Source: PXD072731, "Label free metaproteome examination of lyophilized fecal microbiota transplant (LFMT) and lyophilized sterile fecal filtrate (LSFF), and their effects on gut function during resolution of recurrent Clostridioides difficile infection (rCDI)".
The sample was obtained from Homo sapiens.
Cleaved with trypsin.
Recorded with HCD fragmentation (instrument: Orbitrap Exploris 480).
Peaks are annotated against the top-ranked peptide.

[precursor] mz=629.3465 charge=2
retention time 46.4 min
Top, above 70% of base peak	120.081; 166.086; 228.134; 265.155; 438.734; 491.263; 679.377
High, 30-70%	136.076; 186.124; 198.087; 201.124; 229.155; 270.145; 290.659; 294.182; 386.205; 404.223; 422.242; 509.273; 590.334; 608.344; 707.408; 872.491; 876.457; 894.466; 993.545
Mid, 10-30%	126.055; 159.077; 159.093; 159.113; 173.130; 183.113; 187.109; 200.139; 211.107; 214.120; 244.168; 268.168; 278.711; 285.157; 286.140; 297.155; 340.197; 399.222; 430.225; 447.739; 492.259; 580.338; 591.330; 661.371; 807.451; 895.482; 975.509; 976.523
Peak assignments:
ion	m/z
y(1) +F	166.086
y(2) +V	265.155
y(8)	872.491
b(2) +VQ	228.134
b(3) +G	285.157
b(4) +T	386.205
b(7) +PPV	679.377
b(9) +QS	894.466
b(10) +V	993.545
b(2)-NH3	211.107
b(7)-H2O	661.371
b(9)-H2O	876.457
b(10)-NH3	976.523
a(2)	200.139
int GT	159.077
int SV-CO	159.113
int SV	187.109
int PPV	294.182
int PPVQ	422.242
int PPVQS	509.273
int PPVQSV	608.344
imm F	120.081
First choice: VQGTPPVQSVVF
Confidence: confident
Calculated monoisotopic mass: 1256.6765 Da; Bonds covered: 7 of 11; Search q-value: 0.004; Protein: Aminopeptidase NAALADL1 (NAALADL1, Q9UQQ1); Location: 456-467; Species: Homo sapiens; Precursor neutral mass: 1256.678 Da; Cleavage: one end was not made by the enzyme